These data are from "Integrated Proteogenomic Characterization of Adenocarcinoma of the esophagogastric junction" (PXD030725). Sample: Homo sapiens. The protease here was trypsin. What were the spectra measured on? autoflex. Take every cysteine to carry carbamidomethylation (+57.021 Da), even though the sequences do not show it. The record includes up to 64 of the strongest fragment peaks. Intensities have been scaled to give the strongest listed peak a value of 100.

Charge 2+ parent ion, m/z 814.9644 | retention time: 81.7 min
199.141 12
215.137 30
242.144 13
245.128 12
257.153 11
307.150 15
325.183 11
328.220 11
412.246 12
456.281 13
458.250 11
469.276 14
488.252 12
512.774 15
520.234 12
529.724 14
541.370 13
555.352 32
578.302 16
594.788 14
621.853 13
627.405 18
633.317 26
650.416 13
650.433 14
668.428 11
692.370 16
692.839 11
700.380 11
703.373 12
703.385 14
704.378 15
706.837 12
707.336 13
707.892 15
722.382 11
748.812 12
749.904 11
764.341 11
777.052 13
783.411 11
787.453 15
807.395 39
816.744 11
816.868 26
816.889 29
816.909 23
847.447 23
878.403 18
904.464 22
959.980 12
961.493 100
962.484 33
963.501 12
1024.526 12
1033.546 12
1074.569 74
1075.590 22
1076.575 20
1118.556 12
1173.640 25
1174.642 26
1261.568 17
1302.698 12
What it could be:
1) TLLQVLGGTILESER (confidence 99%)
Modified residues: none
Theoretical neutral mass: 1627.9145 Da
Protein match: Nucleolar protein 9 (NOP9, Q86U38)
Residues whose order the peaks leave open: T1-L2, T9-I10, E12-R15
Explained peaks:
199.141 12 ?
215.137 30 b2
242.144 13 ?
245.128 12 ?
257.153 11 ?
307.150 15 ?
325.183 11 ?
328.220 11 b3
412.246 12 ?
456.281 13 b4
458.250 11 ?
469.276 14 ?
488.252 12 ?
512.774 15 ?
520.234 12 y4
529.724 14 ?
541.370 13 ?
555.352 32 b5
578.302 16 ?
594.788 14 ?
621.853 13 ?
627.405 18 ?
633.317 26 y5
650.416 13 b6-H2O
650.433 14 ?
668.428 11 b6
692.370 16 ?
692.839 11 ?
700.380 11 ?
703.373 12 ?
703.385 14 ?
704.378 15 ?
706.837 12 ?
707.336 13 ?
707.892 15 y13^2
722.382 11 ?
748.812 12 ?
749.904 11 ?
764.341 11 ?
777.052 13 ?
783.411 11 ?
787.453 15 ?
807.395 39 ?
816.744 11 ?
816.868 26 ?
816.889 29 ?
816.909 23 ?
847.447 23 y7
878.403 18 ?
904.464 22 y8
959.980 12 ?
961.493 100 y9
962.484 33 ?
963.501 12 ?
1024.526 12 ?
1033.546 12 ?
1074.569 74 y10
1075.590 22 ?
1076.575 20 ?
1118.556 12 ?
1173.640 25 y11
1174.642 26 y11 isotope
1261.568 17 ?
1302.698 12 ?